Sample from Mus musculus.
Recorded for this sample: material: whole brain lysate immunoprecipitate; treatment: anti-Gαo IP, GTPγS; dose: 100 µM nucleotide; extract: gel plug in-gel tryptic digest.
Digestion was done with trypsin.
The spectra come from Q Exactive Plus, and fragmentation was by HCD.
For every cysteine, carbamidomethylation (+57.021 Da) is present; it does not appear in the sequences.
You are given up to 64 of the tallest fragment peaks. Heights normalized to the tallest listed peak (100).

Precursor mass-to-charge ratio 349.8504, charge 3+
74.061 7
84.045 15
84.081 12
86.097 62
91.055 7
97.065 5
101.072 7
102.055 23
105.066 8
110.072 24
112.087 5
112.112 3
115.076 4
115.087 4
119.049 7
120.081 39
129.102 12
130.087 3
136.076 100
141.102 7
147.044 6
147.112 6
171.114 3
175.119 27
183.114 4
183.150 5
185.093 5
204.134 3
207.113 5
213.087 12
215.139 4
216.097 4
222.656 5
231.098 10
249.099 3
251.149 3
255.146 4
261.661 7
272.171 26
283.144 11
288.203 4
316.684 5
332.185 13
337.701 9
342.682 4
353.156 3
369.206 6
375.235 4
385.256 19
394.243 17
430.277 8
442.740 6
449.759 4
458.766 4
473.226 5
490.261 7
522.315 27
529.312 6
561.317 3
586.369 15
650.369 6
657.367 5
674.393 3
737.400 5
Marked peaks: 175.119 = y1 +R; 272.171 = y2 +P; 385.256 = y3 +L; 522.315 = y4 +H; 261.661 = y4++; 650.369 = y5 +Q; 737.400 = y6 +S; 369.206 = y6++; 442.740 = y7++ +F; 255.146 = y2-NH3; 283.144 = a2; 216.097 = internal-SQ; 251.149 = internal-HL; 353.156 = internal-SQH; 84.045 = immonium Q-NH3; 86.097 = immonium L/I; 101.072 = immonium Q; 110.072 = immonium H; 112.087 = immonium R-NH3; 120.081 = immonium F; 136.076 = immonium Y
Possible sequences:
1. YFSQHLPR	99%
Modifications: none; Elemental formula: C49H70N14O12; Precursor mass error: -0.4 ppm; Intensity explained: 59%; Cleavages seen: 7 of 7; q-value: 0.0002; Organism: Mus musculus